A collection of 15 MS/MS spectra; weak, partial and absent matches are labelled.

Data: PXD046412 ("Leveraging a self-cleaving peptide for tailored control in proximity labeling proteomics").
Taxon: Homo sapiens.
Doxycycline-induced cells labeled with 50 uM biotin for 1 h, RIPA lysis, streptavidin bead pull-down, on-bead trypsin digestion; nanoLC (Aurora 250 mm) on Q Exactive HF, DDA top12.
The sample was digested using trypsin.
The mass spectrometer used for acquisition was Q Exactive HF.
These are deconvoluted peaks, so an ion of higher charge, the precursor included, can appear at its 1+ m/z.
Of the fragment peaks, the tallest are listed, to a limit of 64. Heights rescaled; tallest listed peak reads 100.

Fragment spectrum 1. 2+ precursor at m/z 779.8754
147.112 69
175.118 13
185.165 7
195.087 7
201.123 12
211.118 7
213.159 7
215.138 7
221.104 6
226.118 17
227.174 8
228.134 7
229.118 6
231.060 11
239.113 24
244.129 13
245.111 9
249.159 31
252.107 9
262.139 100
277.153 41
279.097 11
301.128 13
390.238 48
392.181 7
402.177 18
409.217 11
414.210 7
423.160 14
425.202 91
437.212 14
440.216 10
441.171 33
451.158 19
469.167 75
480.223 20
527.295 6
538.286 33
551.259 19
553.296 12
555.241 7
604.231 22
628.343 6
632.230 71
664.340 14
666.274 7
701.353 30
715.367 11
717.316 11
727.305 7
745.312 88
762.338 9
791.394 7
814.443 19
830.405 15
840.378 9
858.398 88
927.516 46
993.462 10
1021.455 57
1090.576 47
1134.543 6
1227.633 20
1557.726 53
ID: DDTHYLLYIYDK (prob. 0.99)
Bonds covered: 10 of 11
Protein: Exosome complex component 10 (EXOSC10, Q01780)
Residues: 439-450
Organism: Homo sapiens
Fragment ions:
147.112 69 y(1)
175.118 13 unknown
185.165 7 unknown
195.087 7 unknown
201.123 12 unknown
211.118 7 int. TH-CO
213.159 7 unknown
215.138 7 unknown
221.104 6 int. TH-H2O
226.118 17 unknown
227.174 8 int. LL
228.134 7 unknown
229.118 6 unknown
231.060 11 b(2)
239.113 24 int. TH
244.129 13 y(2)-H2O
245.111 9 y(2)-NH3
249.159 31 int. YL-CO
252.107 9 unknown
262.139 100 y(2)
277.153 41 int. YL
279.097 11 int. YD
301.128 13 int. HY
390.238 48 int. YLL
392.181 7 int. IYD
402.177 18 int. THY
409.217 11 unknown
414.210 7 int. HYL
423.160 14 unknown
425.202 91 y(3)
437.212 14 unknown
440.216 10 int. YIY
441.171 33 a(4)
451.158 19 b(4)-H2O
469.167 75 b(4)
480.223 20 unknown
527.295 6 int. HYLL
538.286 33 y(4)
551.259 19 unknown
553.296 12 int. YLLY
555.241 7 int. YIYD
604.231 22 a(5)
628.343 6 unknown
632.230 71 b(5)
664.340 14 unknown
666.274 7 unknown
701.353 30 y(5)
715.367 11 unknown
717.316 11 a(6)
727.305 7 b(6)-H2O
745.312 88 b(6)
762.338 9 unknown
791.394 7 unknown
814.443 19 unknown
830.405 15 a(7)
840.378 9 unknown
858.398 88 b(7)
927.516 46 y(7)
993.462 10 a(8)
1021.455 57 b(8)
1090.576 47 y(8)
1134.543 6 b(9)
1227.633 20 y(9)
1557.726 53 unknown

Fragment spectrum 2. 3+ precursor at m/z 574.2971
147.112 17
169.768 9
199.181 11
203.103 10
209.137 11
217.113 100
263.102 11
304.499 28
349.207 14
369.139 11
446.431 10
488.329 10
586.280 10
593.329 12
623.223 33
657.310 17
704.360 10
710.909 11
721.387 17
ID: QQEIASITEQLMTTK (prob. 0.90)
Bonds covered: 5 of 14
Protein: Telomere-associated protein RIF1 (RIF1, Q5UIP0)
Residues: 218-232
Organism: Homo sapiens
Fragment ions:
147.112 17 y(1)
169.768 9 unknown
199.181 11 unknown
203.103 10 unknown
209.137 11 unknown
217.113 100 unknown
263.102 11 unknown
304.499 28 unknown
349.207 14 y(3)
369.139 11 b(3)-NH3
446.431 10 unknown
488.329 10 unknown
586.280 10 unknown
593.329 12 y(5)
623.223 33 unknown
657.310 17 b(6)
704.360 10 y(6)-NH3
710.909 11 unknown
721.387 17 y(6)

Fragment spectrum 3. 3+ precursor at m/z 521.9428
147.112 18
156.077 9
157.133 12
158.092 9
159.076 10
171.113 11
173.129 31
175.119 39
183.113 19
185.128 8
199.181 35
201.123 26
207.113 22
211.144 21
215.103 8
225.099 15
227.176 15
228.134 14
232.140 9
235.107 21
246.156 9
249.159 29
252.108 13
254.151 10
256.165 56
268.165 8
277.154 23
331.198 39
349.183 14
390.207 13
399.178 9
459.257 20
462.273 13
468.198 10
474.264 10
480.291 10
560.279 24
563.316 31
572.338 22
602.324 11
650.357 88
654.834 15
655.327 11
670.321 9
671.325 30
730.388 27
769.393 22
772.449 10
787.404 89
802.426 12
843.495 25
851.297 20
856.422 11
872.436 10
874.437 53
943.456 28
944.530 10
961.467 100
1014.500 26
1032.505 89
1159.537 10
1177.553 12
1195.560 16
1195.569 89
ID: AALLYASSHSTLSSR (prob. 0.99)
Bonds covered: 9 of 14
Protein: G patch domain-containing protein 1 (GPATCH1, Q9BRR8)
Residues: 554-568
Organism: Homo sapiens
Fragment ions:
147.112 18 unknown
156.077 9 unknown
157.133 12 int. AL-CO
158.092 9 y(1)-NH3
159.076 10 int. AS
171.113 11 unknown
173.129 31 int. LS-CO
175.119 39 y(1)
183.113 19 int. LS-H2O
185.128 8 int. AL
199.181 35 int. LL-CO
201.123 26 int. LS
207.113 22 int. YA-CO
211.144 21 unknown
215.103 8 unknown
225.099 15 int. SH
227.176 15 int. LL
228.134 14 unknown
232.140 9 unknown
235.107 21 int. YA
246.156 9 unknown
249.159 29 int. LY-CO
252.108 13 unknown
254.151 10 unknown
256.165 56 b(3)
268.165 8 unknown
277.154 23 int. LY
331.198 39 unknown
349.183 14 y(3)
390.207 13 unknown
399.178 9 unknown
459.257 20 unknown
462.273 13 unknown
468.198 10 unknown
474.264 10 unknown
480.291 10 unknown
560.279 24 unknown
563.316 31 y(5)
572.338 22 unknown
602.324 11 unknown
650.357 88 unknown
654.834 15 y(12)(2+)
655.327 11 unknown
670.321 9 unknown
671.325 30 unknown
730.388 27 unknown
769.393 22 y(7)-H2O
772.449 10 unknown
787.404 89 y(7)
802.426 12 unknown
843.495 25 unknown
851.297 20 unknown
856.422 11 y(8)-H2O
872.436 10 unknown
874.437 53 y(8)
943.456 28 y(9)-H2O
944.530 10 unknown
961.467 100 y(9)
1014.500 26 y(10)-H2O
1032.505 89 y(10)
1159.537 10 unknown
1177.553 12 y(11)-H2O
1195.560 16 unknown
1195.569 89 y(11)

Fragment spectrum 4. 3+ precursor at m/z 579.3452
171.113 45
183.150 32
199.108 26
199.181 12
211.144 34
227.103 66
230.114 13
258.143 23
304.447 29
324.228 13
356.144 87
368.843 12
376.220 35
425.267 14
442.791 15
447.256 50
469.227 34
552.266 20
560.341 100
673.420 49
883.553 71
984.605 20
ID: GLLPEELTPLILATQK (prob. 0.90)
Bonds covered: 7 of 15
Protein: Electron transfer flavoprotein subunit alpha, mitochondrial (ETFA, P13804)
Residues: 86-101
Organism: Homo sapiens
Fragment ions:
171.113 45 b(2)
183.150 32 int. LP-CO
199.108 26 int. TP
199.181 12 unknown
211.144 34 int. LP
227.103 66 int. PE
230.114 13 int. TQ
258.143 23 y(2)-NH3
304.447 29 unknown
324.228 13 int. LLP
356.144 87 int. PEE
368.843 12 unknown
376.220 35 y(3)
425.267 14 unknown
442.791 15 unknown
447.256 50 y(4)
469.227 34 int. LPEE
552.266 20 unknown
560.341 100 y(5)
673.420 49 y(6)
883.553 71 y(8)
984.605 20 y(9)

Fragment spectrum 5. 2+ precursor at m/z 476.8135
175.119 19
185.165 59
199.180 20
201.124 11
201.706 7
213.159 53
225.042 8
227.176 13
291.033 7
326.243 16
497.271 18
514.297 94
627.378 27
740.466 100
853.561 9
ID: VLLLPLER (prob. 0.99)
Bonds covered: 4 of 7
Protein: E3 ubiquitin-protein ligase UBR5 (UBR5, O95071)
Residues: 296-303
Organism: Homo sapiens
Fragment ions:
175.119 19 y(1)
185.165 59 a(2)
199.180 20 int. LL-CO
201.124 11 unknown
201.706 7 unknown
213.159 53 b(2)
225.042 8 unknown
227.176 13 int. LL
291.033 7 unknown
326.243 16 b(3)
497.271 18 y(4)-NH3
514.297 94 y(4)
627.378 27 y(5)
740.466 100 y(6)
853.561 9 unknown

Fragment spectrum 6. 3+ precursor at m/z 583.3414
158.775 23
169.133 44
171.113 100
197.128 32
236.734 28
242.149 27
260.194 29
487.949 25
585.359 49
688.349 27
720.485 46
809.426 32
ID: GLAPVQAYLHIPDIIK (prob. 0.90)
Bonds covered: 4 of 15
Protein: Pyruvate carboxylase, mitochondrial (PC, P11498)
Residues: 89-104
Organism: Homo sapiens
Fragment ions:
158.775 23 unknown
169.133 44 int. PV-CO
171.113 100 b(2)
197.128 32 int. PV
236.734 28 unknown
242.149 27 b(3)
260.194 29 y(2)
487.949 25 unknown
585.359 49 y(5)
688.349 27 unknown
720.485 46 unknown
809.426 32 unknown

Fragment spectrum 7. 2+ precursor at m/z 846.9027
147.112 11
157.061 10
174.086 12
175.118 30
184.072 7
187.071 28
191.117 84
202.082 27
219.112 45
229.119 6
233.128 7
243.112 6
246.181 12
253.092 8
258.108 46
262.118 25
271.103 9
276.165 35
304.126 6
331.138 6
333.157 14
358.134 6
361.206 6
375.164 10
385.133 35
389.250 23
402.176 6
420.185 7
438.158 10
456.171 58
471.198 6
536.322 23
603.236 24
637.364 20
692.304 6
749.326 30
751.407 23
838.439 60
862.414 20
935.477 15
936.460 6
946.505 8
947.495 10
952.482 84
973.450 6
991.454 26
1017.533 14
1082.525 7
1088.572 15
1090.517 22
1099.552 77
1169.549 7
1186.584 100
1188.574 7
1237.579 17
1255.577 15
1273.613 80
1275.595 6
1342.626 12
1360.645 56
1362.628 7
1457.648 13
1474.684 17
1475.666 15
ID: AFNSSSFNSNTFLTR (prob. 0.99)
Bonds covered: 13 of 14
Protein: Ran GTPase-activating protein 1 (RANGAP1, P46060)
Residues: 501-515
Organism: Homo sapiens
Fragment ions:
147.112 11 unknown
157.061 10 unknown
174.086 12 int. NS-CO
175.118 30 y(1)
184.072 7 int. NS-H2O
187.071 28 unknown
191.117 84 a(2)
202.082 27 int. NS
219.112 45 b(2)
229.119 6 unknown
233.128 7 unknown
243.112 6 unknown
246.181 12 unknown
253.092 8 unknown
258.108 46 unknown
262.118 25 int. FN
271.103 9 unknown
276.165 35 y(2)
304.126 6 unknown
331.138 6 unknown
333.157 14 b(3)
358.134 6 unknown
361.206 6 unknown
375.164 10 unknown
385.133 35 unknown
389.250 23 y(3)
402.176 6 b(4)-H2O
420.185 7 b(4)
438.158 10 unknown
456.171 58 unknown
471.198 6 unknown
536.322 23 y(4)
603.236 24 unknown
637.364 20 y(5)
692.304 6 unknown
749.326 30 unknown
751.407 23 y(6)
838.439 60 y(7)
862.414 20 unknown
935.477 15 unknown
936.460 6 unknown
946.505 8 unknown
947.495 10 unknown
952.482 84 y(8)
973.450 6 unknown
991.454 26 unknown
1017.533 14 unknown
1082.525 7 y(9)-NH3
1088.572 15 unknown
1090.517 22 unknown
1099.552 77 y(9)
1169.549 7 y(10)-NH3
1186.584 100 y(10)
1188.574 7 unknown
1237.579 17 unknown
1255.577 15 unknown
1273.613 80 y(11)
1275.595 6 unknown
1342.626 12 y(12)-H2O
1360.645 56 y(12)
1362.628 7 unknown
1457.648 13 y(13)-NH3
1474.684 17 y(13)
1475.666 15 unknown

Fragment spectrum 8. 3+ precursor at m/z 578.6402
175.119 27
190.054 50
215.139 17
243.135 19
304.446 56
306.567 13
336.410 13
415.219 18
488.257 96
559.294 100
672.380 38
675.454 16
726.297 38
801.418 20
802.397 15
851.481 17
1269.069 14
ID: GVM[Oxidation]GTILTMVRTEGPR (prob. 0.25) / GVMGTILTM[Oxidation]VRTEGPR (prob. 0.20)
The doubt is over which residue is modified.
Fragment ions (first sequence):
175.119 27 y(1)
190.054 50 unknown
215.139 17 unknown
243.135 19 unknown
304.446 56 unknown
306.567 13 unknown
336.410 13 unknown
415.219 18 unknown
488.257 96 unknown
559.294 100 y(5)
672.380 38 unknown
675.454 16 unknown
726.297 38 unknown
801.418 20 unknown
802.397 15 unknown
851.481 17 unknown
1269.069 14 unknown

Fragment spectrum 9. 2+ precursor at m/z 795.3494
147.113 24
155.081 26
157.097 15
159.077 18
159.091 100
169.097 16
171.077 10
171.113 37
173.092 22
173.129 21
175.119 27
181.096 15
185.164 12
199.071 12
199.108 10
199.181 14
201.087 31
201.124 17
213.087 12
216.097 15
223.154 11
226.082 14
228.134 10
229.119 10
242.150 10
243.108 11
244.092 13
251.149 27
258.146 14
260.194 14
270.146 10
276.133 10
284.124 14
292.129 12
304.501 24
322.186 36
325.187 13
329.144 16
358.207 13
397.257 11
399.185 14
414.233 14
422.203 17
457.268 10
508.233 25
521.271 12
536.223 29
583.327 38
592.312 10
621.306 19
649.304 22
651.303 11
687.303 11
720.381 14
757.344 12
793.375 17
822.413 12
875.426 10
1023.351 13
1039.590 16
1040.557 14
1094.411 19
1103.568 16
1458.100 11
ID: NEQDFYAAVDDFR (prob. 0.90)
Bonds covered: 5 of 12
Protein: Protein ECT2 (ECT2, Q9H8V3)
Residues: 251-263
Organism: Homo sapiens
Fragment ions:
147.113 24 unknown
155.081 26 unknown
157.097 15 unknown
159.077 18 unknown
159.091 100 unknown
169.097 16 unknown
171.077 10 unknown
171.113 37 unknown
173.092 22 unknown
173.129 21 unknown
175.119 27 y(1)
181.096 15 unknown
185.164 12 unknown
199.071 12 unknown
199.108 10 unknown
199.181 14 unknown
201.087 31 unknown
201.124 17 unknown
213.087 12 unknown
216.097 15 a(2)
223.154 11 unknown
226.082 14 b(2)-H2O
228.134 10 unknown
229.119 10 unknown
242.150 10 unknown
243.108 11 unknown
244.092 13 b(2)
251.149 27 unknown
258.146 14 unknown
260.194 14 unknown
270.146 10 unknown
276.133 10 unknown
284.124 14 unknown
292.129 12 unknown
304.501 24 unknown
322.186 36 y(2)
325.187 13 unknown
329.144 16 unknown
358.207 13 unknown
397.257 11 unknown
399.185 14 unknown
414.233 14 unknown
422.203 17 unknown
457.268 10 unknown
508.233 25 unknown
521.271 12 unknown
536.223 29 unknown
583.327 38 unknown
592.312 10 unknown
621.306 19 unknown
649.304 22 unknown
651.303 11 y(5)
687.303 11 unknown
720.381 14 unknown
757.344 12 unknown
793.375 17 y(7)
822.413 12 unknown
875.426 10 unknown
1023.351 13 unknown
1039.590 16 unknown
1040.557 14 unknown
1094.411 19 unknown
1103.568 16 unknown
1458.100 11 unknown

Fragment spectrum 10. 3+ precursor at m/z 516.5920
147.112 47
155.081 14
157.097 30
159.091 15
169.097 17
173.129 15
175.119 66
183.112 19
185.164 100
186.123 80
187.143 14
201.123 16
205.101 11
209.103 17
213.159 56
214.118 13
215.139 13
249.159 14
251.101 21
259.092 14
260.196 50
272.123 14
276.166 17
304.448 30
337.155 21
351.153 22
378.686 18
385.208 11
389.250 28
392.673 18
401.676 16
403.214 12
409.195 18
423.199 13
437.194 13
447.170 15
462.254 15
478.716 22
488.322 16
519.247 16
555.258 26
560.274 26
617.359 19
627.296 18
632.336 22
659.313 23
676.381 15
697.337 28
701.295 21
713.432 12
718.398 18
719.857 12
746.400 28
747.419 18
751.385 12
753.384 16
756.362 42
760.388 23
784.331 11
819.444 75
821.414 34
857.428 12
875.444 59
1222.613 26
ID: GPGNPLDHQITNER (prob. 0.90)
Bonds covered: 7 of 13
Fragment ions:
147.112 47 unknown
155.081 14 b(2)
157.097 30 unknown
159.091 15 unknown
169.097 17 unknown
173.129 15 unknown
175.119 66 y(1)
183.112 19 unknown
185.164 100 unknown
186.123 80 unknown
187.143 14 unknown
201.123 16 unknown
205.101 11 unknown
209.103 17 unknown
213.159 56 unknown
214.118 13 unknown
215.139 13 unknown
249.159 14 unknown
251.101 21 unknown
259.092 14 unknown
260.196 50 unknown
272.123 14 unknown
276.166 17 unknown
304.448 30 unknown
337.155 21 unknown
351.153 22 unknown
378.686 18 unknown
385.208 11 unknown
389.250 28 unknown
392.673 18 unknown
401.676 16 unknown
403.214 12 unknown
409.195 18 unknown
423.199 13 b(5)
437.194 13 unknown
447.170 15 unknown
462.254 15 unknown
478.716 22 unknown
488.322 16 unknown
519.247 16 y(4)
555.258 26 unknown
560.274 26 unknown
617.359 19 unknown
627.296 18 unknown
632.336 22 y(5)
659.313 23 unknown
676.381 15 unknown
697.337 28 y(12)(2+)
701.295 21 unknown
713.432 12 unknown
718.398 18 unknown
719.857 12 unknown
746.400 28 unknown
747.419 18 unknown
751.385 12 unknown
753.384 16 unknown
756.362 42 unknown
760.388 23 y(6)
784.331 11 unknown
819.444 75 unknown
821.414 34 unknown
857.428 12 unknown
875.444 59 unknown
1222.613 26 y(10)

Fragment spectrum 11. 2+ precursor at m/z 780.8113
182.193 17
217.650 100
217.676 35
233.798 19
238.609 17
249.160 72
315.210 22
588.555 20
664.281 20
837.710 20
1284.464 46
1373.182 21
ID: IYSSDSDEGSEEDK (prob. 0.60)
Fragment ions:
182.193 17 unknown
217.650 100 unknown
217.676 35 unknown
233.798 19 unknown
238.609 17 unknown
249.160 72 a(2)
315.210 22 unknown
588.555 20 unknown
664.281 20 y(6)
837.710 20 unknown
1284.464 46 y(12)
1373.182 21 unknown

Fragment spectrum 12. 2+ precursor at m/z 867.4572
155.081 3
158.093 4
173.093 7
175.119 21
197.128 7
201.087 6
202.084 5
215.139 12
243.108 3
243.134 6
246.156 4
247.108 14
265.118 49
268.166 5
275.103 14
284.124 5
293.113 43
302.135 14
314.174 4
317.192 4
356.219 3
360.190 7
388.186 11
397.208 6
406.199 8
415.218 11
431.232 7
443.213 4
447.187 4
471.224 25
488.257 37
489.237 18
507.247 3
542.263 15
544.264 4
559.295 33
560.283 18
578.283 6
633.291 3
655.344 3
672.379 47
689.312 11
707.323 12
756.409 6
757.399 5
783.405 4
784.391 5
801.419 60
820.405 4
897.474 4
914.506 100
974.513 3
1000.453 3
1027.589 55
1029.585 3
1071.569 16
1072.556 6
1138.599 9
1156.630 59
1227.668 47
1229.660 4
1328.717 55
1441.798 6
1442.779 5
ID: EIATQKSRLSESQEK (prob. 0.85)
Bonds covered: 5 of 14
Protein: Utrophin (UTRN, P46939)
Residues: 1112-1126
Organism: Homo sapiens
Fragment ions:
155.081 3 unknown
158.093 4 unknown
173.093 7 unknown
175.119 21 unknown
197.128 7 unknown
201.087 6 unknown
202.084 5 unknown
215.139 12 a(2)
243.108 3 unknown
243.134 6 b(2)
246.156 4 unknown
247.108 14 unknown
265.118 49 unknown
268.166 5 unknown
275.103 14 unknown
284.124 5 unknown
293.113 43 unknown
302.135 14 unknown
314.174 4 b(3)
317.192 4 unknown
356.219 3 unknown
360.190 7 unknown
388.186 11 unknown
397.208 6 b(4)-H2O
406.199 8 unknown
415.218 11 b(4)
431.232 7 unknown
443.213 4 unknown
447.187 4 unknown
471.224 25 unknown
488.257 37 unknown
489.237 18 unknown
507.247 3 unknown
542.263 15 unknown
544.264 4 unknown
559.295 33 unknown
560.283 18 unknown
578.283 6 unknown
633.291 3 unknown
655.344 3 unknown
672.379 47 unknown
689.312 11 y(6)-H2O
707.323 12 y(6)
756.409 6 unknown
757.399 5 unknown
783.405 4 unknown
784.391 5 unknown
801.419 60 unknown
820.405 4 y(7)
897.474 4 b(8)-NH3
914.506 100 b(8)
974.513 3 unknown
1000.453 3 unknown
1027.589 55 b(9)
1029.585 3 unknown
1071.569 16 unknown
1072.556 6 unknown
1138.599 9 unknown
1156.630 59 unknown
1227.668 47 unknown
1229.660 4 unknown
1328.717 55 unknown
1441.798 6 unknown
1442.779 5 unknown

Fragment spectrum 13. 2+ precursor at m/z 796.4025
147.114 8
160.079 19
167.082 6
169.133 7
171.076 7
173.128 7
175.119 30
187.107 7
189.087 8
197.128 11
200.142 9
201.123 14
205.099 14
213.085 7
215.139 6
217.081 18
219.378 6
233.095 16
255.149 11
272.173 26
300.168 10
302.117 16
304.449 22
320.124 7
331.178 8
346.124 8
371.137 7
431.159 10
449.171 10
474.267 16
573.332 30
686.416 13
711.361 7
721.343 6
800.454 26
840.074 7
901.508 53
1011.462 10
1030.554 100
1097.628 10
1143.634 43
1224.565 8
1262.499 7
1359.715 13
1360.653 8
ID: MTSEIETNIVAVER (prob. 0.99)
Bonds covered: 10 of 13
Protein: ATP-binding cassette sub-family C member 2 (ABCC2, Q92887)
Residues: 1258-1271
Organism: Homo sapiens
Fragment ions:
147.114 8 unknown
160.079 19 unknown
167.082 6 unknown
169.133 7 unknown
171.076 7 int. TS-H2O
173.128 7 unknown
175.119 30 y(1)
187.107 7 unknown
189.087 8 int. TS
197.128 11 unknown
200.142 9 unknown
201.123 14 unknown
205.099 14 a(2)
213.085 7 unknown
215.139 6 unknown
217.081 18 int. SE
219.378 6 unknown
233.095 16 b(2)
255.149 11 unknown
272.173 26 unknown
300.168 10 unknown
302.117 16 b(3)-H2O
304.449 22 unknown
320.124 7 b(3)
331.178 8 unknown
346.124 8 unknown
371.137 7 unknown
431.159 10 b(4)-H2O
449.171 10 b(4)
474.267 16 y(4)
573.332 30 y(5)
686.416 13 y(6)
711.361 7 unknown
721.343 6 unknown
800.454 26 y(7)
840.074 7 unknown
901.508 53 y(8)
1011.462 10 unknown
1030.554 100 y(9)
1097.628 10 unknown
1143.634 43 y(10)
1224.565 8 unknown
1262.499 7 unknown
1359.715 13 y(12)
1360.653 8 unknown

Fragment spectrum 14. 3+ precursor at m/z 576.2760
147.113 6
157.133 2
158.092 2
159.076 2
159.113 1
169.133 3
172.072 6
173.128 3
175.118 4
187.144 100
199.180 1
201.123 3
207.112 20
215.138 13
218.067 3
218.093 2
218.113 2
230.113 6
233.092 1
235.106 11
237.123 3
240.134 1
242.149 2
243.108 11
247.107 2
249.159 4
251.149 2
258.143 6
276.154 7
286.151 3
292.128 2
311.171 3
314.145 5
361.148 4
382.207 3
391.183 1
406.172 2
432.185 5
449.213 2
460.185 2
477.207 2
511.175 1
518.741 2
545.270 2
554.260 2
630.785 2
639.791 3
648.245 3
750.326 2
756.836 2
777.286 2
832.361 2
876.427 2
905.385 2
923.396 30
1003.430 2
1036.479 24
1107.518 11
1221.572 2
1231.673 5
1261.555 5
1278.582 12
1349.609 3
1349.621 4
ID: RYWNAYM[Oxidation]LFYQR (prob. 0.90)
Bonds covered: 5 of 11
Protein: Ubiquitin carboxyl-terminal hydrolase 24 (USP24, Q9UPU5)
Residues: 2030-2041
Organism: Homo sapiens
Fragment ions:
147.113 6 unknown
157.133 2 unknown
158.092 2 y(1)-NH3
159.076 2 unknown
159.113 1 unknown
169.133 3 unknown
172.072 6 unknown
173.128 3 unknown
175.118 4 y(1)
187.144 100 unknown
199.180 1 unknown
201.123 3 unknown
207.112 20 unknown
215.138 13 unknown
218.067 3 unknown
218.093 2 unknown
218.113 2 unknown
230.113 6 unknown
233.092 1 unknown
235.106 11 unknown
237.123 3 unknown
240.134 1 unknown
242.149 2 unknown
243.108 11 unknown
247.107 2 unknown
249.159 4 unknown
251.149 2 unknown
258.143 6 unknown
276.154 7 unknown
286.151 3 y(2)-NH3
292.128 2 unknown
311.171 3 unknown
314.145 5 unknown
361.148 4 unknown
382.207 3 unknown
391.183 1 unknown
406.172 2 unknown
432.185 5 unknown
449.213 2 y(3)-NH3
460.185 2 unknown
477.207 2 unknown
511.175 1 unknown
518.741 2 y(7)(2+)
545.270 2 unknown
554.260 2 y(8)(2+)
630.785 2 unknown
639.791 3 unknown
648.245 3 unknown
750.326 2 unknown
756.836 2 unknown
777.286 2 unknown
832.361 2 unknown
876.427 2 unknown
905.385 2 unknown
923.396 30 unknown
1003.430 2 unknown
1036.479 24 y(7)
1107.518 11 y(8)
1221.572 2 y(9)
1231.673 5 unknown
1261.555 5 b(9)
1278.582 12 unknown
1349.609 3 unknown
1349.621 4 unknown

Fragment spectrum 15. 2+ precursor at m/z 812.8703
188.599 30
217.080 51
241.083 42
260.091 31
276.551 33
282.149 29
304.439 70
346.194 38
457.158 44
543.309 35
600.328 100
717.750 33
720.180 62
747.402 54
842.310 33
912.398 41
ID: EEDTSNTTFGPADLK (prob. 0.60)
Fragment ions:
188.599 30 unknown
217.080 51 unknown
241.083 42 b(2)-H2O
260.091 31 unknown
276.551 33 unknown
282.149 29 unknown
304.439 70 unknown
346.194 38 unknown
457.158 44 b(4)-H2O
543.309 35 y(5)
600.328 100 y(6)
717.750 33 unknown
720.180 62 unknown
747.402 54 y(7)
842.310 33 unknown
912.398 41 unknown